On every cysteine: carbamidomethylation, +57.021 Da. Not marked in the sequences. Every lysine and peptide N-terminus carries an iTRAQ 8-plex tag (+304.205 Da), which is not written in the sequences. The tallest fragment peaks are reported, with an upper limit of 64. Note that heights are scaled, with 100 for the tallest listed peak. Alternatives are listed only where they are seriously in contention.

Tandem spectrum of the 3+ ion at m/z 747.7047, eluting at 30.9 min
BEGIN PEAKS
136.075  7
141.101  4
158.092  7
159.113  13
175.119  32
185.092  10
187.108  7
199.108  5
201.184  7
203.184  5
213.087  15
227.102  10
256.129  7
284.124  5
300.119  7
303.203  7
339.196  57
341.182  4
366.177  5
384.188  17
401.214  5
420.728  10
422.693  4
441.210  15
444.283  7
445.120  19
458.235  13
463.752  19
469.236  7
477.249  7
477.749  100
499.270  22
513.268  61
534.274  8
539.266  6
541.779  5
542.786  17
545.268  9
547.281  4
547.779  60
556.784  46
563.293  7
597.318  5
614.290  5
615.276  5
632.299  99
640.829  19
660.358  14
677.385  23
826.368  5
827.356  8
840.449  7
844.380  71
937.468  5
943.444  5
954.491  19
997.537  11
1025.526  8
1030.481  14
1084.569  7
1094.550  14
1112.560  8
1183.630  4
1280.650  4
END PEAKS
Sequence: RTDYNASVSVPDSSGPER [99%]
Formula: C86[13C]7H149N28[15N]O35; Monoisotopic mass: 2240.0976 Da; Share of listed intensity explained: 84%; Stretches of unproven order: R1-D3, P11-D12, P16-E17
Assigned peaks:
136.075  imm. Y
158.092  y1-NH3
159.113  int SV-CO
175.119  y1
185.092  int PD-CO
187.108  int SV
199.108  int PE-CO
213.087  int PD
227.102  int PE
284.124  int GPE
300.119  int PDS
339.196  b3++
384.188  y3-NH3
401.214  y3
420.728  b4++
422.693  y8++
441.210  y4-NH3
458.235  y4
469.236  b5-NH3++
477.749  b5++
513.268  b6++
545.268  y5
547.779  b7-H2O++
556.784  b7++
597.318  b8-H2O++
614.290  y6-H2O
615.276  y6-NH3
632.299  y6
640.829  b9-H2O++
660.358  b3-NH3
677.385  b3
826.368  y8-H2O
827.356  y8-NH3
840.449  b4
844.380  y8
937.468  b5-NH3
943.444  y9
954.491  b5
997.537  a6
1025.526  b6
1030.481  y10
1084.569  a7
1094.550  b7-H2O
1112.560  b7
1280.650  b9-H2O

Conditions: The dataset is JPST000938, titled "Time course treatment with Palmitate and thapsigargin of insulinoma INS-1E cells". Sample organism: Rattus rattus. Conditions of this sample: material: INS-1E insulinoma cells; strain: INS-1E. The proteins had been digested by trypsin. Acquisition: HCD on LTQ Orbitrap Velos.